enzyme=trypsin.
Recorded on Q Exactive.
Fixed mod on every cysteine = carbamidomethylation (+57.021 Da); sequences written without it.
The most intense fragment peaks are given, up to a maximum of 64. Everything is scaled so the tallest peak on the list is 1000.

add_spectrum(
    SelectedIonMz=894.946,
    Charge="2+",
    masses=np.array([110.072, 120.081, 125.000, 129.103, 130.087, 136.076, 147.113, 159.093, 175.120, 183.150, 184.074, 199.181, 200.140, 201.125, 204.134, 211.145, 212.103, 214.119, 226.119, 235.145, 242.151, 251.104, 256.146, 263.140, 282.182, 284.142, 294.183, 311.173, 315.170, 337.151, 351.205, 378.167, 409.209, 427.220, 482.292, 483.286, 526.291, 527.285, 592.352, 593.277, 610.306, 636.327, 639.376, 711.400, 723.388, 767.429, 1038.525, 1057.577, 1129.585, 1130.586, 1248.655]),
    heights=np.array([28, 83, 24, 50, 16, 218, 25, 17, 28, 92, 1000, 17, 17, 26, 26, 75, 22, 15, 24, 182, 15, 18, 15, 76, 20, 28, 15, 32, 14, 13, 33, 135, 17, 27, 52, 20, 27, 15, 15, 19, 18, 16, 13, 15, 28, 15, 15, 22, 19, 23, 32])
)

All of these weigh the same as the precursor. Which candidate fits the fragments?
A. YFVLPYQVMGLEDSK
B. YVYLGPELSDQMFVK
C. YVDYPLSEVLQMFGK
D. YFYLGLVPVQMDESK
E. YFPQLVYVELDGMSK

YVDYPLSEVLQMFGK (C).

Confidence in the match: 0.99
Fragment annotation: 147.113 y1 | 204.134 y2 | 351.205 y3 | 610.306 y5 | 723.388 y6 | 1038.525 y9 | 1248.655 y11 | 263.140 b2 | 378.167 b3 | 129.103 y1-H2O | 130.087 y1-NH3 | 593.277 y5-NH3 | 235.145 a2 | 427.220 internal-PLSE | 526.291 internal-PLSEV | 639.376 internal-PLSEVL | 120.081 imm(F) | 136.076 imm(Y)